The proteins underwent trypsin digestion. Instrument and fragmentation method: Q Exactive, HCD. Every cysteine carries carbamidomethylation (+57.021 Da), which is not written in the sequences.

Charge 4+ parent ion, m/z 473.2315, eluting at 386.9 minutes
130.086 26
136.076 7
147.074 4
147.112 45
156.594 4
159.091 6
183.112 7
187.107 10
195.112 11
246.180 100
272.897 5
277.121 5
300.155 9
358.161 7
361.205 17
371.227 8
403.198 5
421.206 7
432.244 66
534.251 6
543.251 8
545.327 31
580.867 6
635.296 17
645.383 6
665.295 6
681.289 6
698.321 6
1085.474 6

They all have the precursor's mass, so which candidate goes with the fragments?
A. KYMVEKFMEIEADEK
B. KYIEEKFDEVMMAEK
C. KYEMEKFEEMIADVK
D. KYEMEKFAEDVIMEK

Candidate C, KYEMEKFEEMIADVK.

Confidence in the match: 0.99
Ion assignments: 130.086 is y_1-NH3, 136.076 is Imm-Y, 147.112 is y_1, 246.180 is y_2, 300.155 is int. IAD, 361.205 is y_3, 403.198 is b_3-H2O, 421.206 is b_3, 432.244 is y_4, 534.251 is int. EKFE, 543.251 is b_8^2, 545.327 is y_5, 681.289 is b_5